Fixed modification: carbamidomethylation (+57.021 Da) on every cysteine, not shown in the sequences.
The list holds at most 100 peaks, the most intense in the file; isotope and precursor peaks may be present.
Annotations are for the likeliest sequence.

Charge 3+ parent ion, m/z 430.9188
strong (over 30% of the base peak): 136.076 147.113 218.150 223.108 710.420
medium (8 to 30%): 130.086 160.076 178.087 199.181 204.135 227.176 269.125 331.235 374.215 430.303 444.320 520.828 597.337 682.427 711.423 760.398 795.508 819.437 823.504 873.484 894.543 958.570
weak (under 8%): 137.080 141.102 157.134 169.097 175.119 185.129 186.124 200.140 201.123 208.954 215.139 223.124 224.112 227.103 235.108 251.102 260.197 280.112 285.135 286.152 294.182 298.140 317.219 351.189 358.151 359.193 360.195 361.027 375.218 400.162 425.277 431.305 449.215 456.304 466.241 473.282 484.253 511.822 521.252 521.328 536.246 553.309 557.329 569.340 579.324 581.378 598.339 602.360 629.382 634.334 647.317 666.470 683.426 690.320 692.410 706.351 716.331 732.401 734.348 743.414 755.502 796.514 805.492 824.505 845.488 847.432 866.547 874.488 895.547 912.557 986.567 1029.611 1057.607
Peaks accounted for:
- 147.113: y1 +K
- 218.150: y2 +A
- 331.235: y3 +I
- 444.320: y4 +L
- 755.502: y7 +PTI
- 456.304: y8 2+ +R
- 520.828: y9 2+ +E
- 602.360: y10 2+ +Y
- 251.102: b2 +SY
- 536.246: b4 +ER
- 734.348: b6 +PT
- 847.432: b7 +I
- 130.086: y1-NH3
- 200.140: y2-H2O
- 201.123: y2-NH3
- 511.822: y9-H2O 2+
- 716.331: b6-H2O
- 223.108: a2
- 706.351: a6
- 819.437: a7
- 157.134: internal IA-CO
- 185.129: internal IA
- 199.181: internal IL-CO
- 215.139: internal TI
- 227.176: internal IL
- 286.152: internal ER
- 425.277: internal PTIL
- 449.215: internal YER
- 484.253: internal ERPT
- 136.076: Imm-Y
- 137.080: Imm-Y isotope
- 224.112: a2 isotope
- 521.328: y9 2+ isotope
Match: SYERPTILIAK (confidence 99%)
Theoretical neutral mass: 1289.7343 Da
Error: +0.2 ppm
Cleavages seen: 9 of 10
Protein's organism: Cajanus cajan
Neutral mass: 1289.735 Da
Residues whose order the peaks leave open: P5-T6

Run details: Sample species: Cajanus cajan. Conditions of this sample: material: leaf. The protein sample was treated with trypsin for digestion. Acquisition instrument: Q Exactive HF.